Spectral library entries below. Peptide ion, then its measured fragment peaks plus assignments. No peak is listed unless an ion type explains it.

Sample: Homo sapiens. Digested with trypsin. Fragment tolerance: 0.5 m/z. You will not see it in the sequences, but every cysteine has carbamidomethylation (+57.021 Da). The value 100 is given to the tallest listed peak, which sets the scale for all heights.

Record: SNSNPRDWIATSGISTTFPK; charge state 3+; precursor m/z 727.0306
850.5 | 100 y8; 244.1 | 85 y2; 937.5 | 84 y9;
957.4 | 83 b8; 680.4 | 80 y6; 1038.5 | 67 y10;
1070.4 | 54 b9; 1109.5 | 50 y11; 938.5 | 45 y9+i;
492.3 | 43 y4; 1141.5 | 40 b10; 1039.5 | 40 y10+i;
958.4 | 38 b8+i; 391.2 | 38 y3; 793.4 | 37 y7;
851.6 | 36 y8+i; 159.0 | 35 immonium W; 202.1 | 35 b2;
593.4 | 32 y5; 1110.6 | 32 y11+i; 147.1 | 32 y1;
681.4 | 32 y6+i; 771.3 | 30 b7
Estimated probability: 0.99

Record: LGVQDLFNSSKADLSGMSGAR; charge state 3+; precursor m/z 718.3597
878.9 | 100 y17^2; 964.3 | 100 y10; 665.3 | 96 y7;
764.4 | 93 y15^2; 893.3 | 75 y9; 778.3 | 70 y8;
1020.9 | 65 y20^2; 942.9 | 65 y18^2; 578.3 | 62 y6;
175.1 | 55 y1; 171.1 | 54 b2; 820.8 | 53 y16^2;
965.4 | 46 y10+i; 228.1 | 43 y2-H2O; 157.1 | 40 y1-H2O;
690.7 | 39 y14^2
Estimated probability: 0.99